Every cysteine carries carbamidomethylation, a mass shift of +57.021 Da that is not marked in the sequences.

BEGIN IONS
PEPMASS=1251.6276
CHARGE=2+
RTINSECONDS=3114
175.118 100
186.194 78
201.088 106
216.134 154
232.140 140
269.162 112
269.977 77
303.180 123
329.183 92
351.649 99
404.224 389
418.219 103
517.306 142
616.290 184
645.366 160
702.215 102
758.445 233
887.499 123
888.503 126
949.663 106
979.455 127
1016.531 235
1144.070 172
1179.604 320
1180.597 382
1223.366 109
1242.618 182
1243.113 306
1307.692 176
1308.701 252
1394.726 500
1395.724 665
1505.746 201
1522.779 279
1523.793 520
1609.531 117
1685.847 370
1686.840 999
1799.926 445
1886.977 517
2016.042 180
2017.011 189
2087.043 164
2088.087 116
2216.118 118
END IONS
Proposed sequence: SKAEAESLYQSKYEELQITAGR at M+1 45% or SKAEAESLYQ(deam)SKYEELQITAGR 30% or something else 25%
Identified fragments, taking the likeliest candidate:
175.118	y1 +R
232.140	y2 +G
303.180	y3 +A
404.224	y4 +T
517.306	y5 +I
645.366	y6 +Q
758.445	y7 +L
887.499	y8 +E
1016.531	y9 +E
1179.604	y10 +Y
1307.692	y11 +K
1394.726	y12 +S
1522.779	y13 +Q
1685.847	y14 +Y
216.134	b2 +SK
616.290	b6
979.455	b9 +SLY
1505.746	y13-NH3
269.162	b3-H2O
1242.618	precursor-NH3^2
201.088	internal AE
329.183	internal KAE
888.503	y8 iso1
1243.113	precursor-NH3^2 iso1
1308.701	y11 iso1
1395.724	y12 iso1
1523.793	y13 iso1
1686.840	y14 iso1

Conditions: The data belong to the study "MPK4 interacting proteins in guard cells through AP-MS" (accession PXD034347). Species sampled: Arabidopsis thaliana. Recorded for this sample: treatment: bait: anti-FLAG immunoprecipitation; extract: anti-FLAG immunoprecipitate. The sample was digested using trypsin. Mass spectrometer Q Exactive, fragmentation HCD.